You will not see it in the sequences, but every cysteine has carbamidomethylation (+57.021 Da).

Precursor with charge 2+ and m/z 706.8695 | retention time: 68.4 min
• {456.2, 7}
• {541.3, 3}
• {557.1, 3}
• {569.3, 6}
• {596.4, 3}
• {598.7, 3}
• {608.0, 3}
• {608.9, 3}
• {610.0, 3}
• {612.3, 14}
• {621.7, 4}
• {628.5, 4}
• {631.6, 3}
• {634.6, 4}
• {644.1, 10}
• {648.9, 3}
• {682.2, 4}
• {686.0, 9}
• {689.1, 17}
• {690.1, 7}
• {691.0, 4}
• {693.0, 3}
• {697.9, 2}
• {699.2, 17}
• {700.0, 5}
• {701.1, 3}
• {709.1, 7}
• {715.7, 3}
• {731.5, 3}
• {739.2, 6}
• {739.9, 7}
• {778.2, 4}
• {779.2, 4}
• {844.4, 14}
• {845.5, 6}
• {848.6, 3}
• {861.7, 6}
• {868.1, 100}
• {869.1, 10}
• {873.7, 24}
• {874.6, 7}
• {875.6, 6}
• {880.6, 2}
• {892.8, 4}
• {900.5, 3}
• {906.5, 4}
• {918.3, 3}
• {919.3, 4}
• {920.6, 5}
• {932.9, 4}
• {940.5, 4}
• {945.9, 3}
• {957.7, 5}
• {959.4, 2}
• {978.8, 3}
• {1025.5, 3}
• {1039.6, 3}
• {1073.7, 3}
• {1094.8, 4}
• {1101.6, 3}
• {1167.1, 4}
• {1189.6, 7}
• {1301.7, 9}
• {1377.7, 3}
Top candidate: SACHLLTDVLQR
Confidence: uncertain, 60%
Runners-up: other [uncertain, 40%]
Precursor neutral mass: 1411.724 Da
What each peak is: 612.3 [y5-H2O], 844.4 [y7], 456.2 [b4], 569.3 [b5], 845.5 [y7 isotope], 957.7 [y8], 682.2 [b6], 1094.8 [y9], 731.5 [y6], 541.3 [a5]

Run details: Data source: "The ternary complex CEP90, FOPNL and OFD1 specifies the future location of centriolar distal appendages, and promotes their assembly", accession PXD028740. The sample derives from Homo sapiens. Digestion: trypsin. Fragmentation by CID; spectra measured on Orbitrap Fusion. Fragment tolerance: 0.5 m/z.